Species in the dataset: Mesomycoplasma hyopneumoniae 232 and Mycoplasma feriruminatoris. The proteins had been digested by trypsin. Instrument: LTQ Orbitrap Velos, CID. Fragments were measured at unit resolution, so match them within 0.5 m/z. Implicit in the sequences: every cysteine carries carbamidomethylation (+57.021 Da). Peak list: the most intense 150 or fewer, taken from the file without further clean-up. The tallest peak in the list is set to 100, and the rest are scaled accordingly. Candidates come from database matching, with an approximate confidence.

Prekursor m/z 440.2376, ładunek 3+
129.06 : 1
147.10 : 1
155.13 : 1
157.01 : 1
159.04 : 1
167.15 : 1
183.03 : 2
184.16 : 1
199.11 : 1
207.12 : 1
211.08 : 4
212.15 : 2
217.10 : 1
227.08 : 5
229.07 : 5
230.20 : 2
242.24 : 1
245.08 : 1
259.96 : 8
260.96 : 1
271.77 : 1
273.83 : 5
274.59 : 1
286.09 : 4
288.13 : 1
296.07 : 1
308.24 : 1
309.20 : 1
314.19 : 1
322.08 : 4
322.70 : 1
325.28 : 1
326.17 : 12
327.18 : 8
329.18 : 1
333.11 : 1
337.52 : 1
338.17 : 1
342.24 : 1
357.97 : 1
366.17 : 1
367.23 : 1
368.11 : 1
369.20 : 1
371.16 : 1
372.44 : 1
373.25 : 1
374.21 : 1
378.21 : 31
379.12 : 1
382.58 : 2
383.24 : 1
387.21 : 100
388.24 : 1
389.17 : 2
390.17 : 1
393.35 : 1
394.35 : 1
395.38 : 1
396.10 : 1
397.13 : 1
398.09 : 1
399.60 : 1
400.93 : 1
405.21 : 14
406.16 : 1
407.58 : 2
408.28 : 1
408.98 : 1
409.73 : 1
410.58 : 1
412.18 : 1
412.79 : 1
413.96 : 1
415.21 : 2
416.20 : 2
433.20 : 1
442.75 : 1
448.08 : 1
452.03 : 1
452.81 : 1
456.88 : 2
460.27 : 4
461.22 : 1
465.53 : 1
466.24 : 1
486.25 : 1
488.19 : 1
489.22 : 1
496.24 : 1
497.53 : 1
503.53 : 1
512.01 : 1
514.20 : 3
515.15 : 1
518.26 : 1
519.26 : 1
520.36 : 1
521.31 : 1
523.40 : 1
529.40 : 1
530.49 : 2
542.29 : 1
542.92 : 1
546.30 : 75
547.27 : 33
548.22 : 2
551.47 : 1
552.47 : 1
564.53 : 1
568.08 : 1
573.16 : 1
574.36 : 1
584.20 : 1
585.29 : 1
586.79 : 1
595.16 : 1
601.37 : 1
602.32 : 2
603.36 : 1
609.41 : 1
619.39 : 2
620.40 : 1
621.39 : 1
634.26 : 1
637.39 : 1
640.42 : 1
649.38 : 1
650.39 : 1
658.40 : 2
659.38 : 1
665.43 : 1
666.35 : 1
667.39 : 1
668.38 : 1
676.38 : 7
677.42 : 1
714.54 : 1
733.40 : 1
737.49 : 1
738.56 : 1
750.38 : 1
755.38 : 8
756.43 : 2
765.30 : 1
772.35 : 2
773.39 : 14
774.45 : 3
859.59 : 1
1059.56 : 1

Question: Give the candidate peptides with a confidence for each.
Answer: REFLPESAELK
Conf.: 99%

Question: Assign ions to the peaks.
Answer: 546.30 b4+ | 405.21 a3+ | 773.39 y7+ | 676.38 y6+ | 273.83 b4++ | 322.08 b5++ | 460.27 y4+ | 286.09 b2+ | 774.45 y7+ 13C | 772.35 b6+ | 658.40 y6-H2O+ | 461.22 y4+ 13C | 677.42 y6+ 13C | 659.38 y6-H2O+ 13C

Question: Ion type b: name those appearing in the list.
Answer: b2, b4, b5 and b6.

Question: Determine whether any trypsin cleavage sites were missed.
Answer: Yes: after R1 (1 in all).

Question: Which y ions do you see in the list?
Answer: y4, y6 and y7.